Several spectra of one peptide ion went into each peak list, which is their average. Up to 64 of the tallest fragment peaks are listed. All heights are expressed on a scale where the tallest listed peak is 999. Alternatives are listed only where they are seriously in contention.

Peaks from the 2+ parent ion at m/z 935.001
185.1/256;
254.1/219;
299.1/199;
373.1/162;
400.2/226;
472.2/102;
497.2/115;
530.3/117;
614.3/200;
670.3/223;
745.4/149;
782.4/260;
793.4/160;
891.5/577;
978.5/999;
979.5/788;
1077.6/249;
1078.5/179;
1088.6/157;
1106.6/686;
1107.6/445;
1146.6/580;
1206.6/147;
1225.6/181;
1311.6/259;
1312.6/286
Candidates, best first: {"KGTISASFVPVLC(+57.02)GSAFK": 0.90}
Elemental formula: C85H137N21O24S | Monoisotopic mass: 1867.9866 Da | Matched intensity: 48%
Identified fragments:
185.1/256 none;
254.1/219 none;
299.1/199 none;
373.1/162 none;
400.2/226 b4+;
472.2/102 none;
497.2/115 none;
530.3/117 a6+;
614.3/200 none;
670.3/223 none;
745.4/149 none;
782.4/260 y7+;
793.4/160 none;
891.5/577 b9+;
978.5/999 y9+;
979.5/788 y9+ 13C;
1077.6/249 y10+;
1078.5/179 y10+ 13C;
1088.6/157 none;
1106.6/686 none;
1107.6/445 none;
1146.6/580 none;
1206.6/147 y11-H2O+;
1225.6/181 none;
1311.6/259 y12+;
1312.6/286 none

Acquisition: Sample organism: Zea mays. Fragmentation method: HCD. Fragments were measured at unit resolution, so match them within 0.5 m/z.